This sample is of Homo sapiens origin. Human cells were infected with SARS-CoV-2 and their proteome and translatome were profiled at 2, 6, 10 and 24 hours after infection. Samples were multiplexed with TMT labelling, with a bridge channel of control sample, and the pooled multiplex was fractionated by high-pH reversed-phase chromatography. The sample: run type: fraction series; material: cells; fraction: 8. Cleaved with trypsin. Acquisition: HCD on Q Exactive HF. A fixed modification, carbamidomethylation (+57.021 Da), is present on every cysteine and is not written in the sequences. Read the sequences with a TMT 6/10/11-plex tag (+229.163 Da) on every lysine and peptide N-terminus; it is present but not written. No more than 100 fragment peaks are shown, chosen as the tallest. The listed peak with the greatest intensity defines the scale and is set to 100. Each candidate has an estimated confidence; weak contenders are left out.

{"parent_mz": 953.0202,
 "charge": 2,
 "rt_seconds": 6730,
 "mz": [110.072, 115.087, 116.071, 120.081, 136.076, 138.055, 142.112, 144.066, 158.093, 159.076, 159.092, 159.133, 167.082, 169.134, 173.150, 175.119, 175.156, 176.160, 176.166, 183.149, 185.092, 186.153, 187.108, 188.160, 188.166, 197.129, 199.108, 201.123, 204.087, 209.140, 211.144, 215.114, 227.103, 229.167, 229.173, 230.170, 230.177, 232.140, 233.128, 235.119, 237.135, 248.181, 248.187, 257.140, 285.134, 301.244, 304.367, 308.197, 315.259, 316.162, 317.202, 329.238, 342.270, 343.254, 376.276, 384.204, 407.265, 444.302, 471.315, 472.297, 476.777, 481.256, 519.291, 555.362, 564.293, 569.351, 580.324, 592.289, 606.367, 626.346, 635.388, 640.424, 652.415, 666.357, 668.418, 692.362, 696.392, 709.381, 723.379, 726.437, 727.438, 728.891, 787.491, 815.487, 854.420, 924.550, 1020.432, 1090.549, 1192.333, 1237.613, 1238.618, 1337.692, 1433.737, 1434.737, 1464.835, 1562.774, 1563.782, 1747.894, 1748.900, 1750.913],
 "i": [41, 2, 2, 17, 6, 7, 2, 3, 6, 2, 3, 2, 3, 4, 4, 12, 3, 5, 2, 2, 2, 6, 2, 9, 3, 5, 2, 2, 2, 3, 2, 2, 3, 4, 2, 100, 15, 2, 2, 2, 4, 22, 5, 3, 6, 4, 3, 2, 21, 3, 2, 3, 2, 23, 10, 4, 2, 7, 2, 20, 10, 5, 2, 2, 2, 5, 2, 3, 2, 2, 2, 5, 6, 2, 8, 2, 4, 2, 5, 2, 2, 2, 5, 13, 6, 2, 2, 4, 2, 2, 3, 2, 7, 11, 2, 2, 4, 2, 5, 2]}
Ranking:
  IEPVFHVMGFSVTGR	very strong
Formula: C85[13C]4H138N21[15N]O22S; Precursor mass error: +4.0 ppm; Stretches of unproven order: H6-V7, S11-T13
Interpreted peaks: 230.170 cleaved tag; 110.072 imm(H); 343.254 b1; 315.259 a1; 472.297 b2; 120.081 imm(F); 815.487 b5; 175.119 y1; 1434.737 y13+i; 668.418 b4; 444.302 a2; 1433.737 y13; 158.093 y1-NH3; 854.420 y8; 723.379 y7; 481.256 int PVFH; 640.424 a4; 569.351 b3; 787.491 a5; 384.204 int VFH; 1090.549 y10; 1238.618 y11+i; 316.162 y3-NH3; 1237.613 y11; 666.357 y6; 232.140 y2; 215.114 y2-NH3; 580.324 int PVFHV; 1562.774 y14; 519.291 y5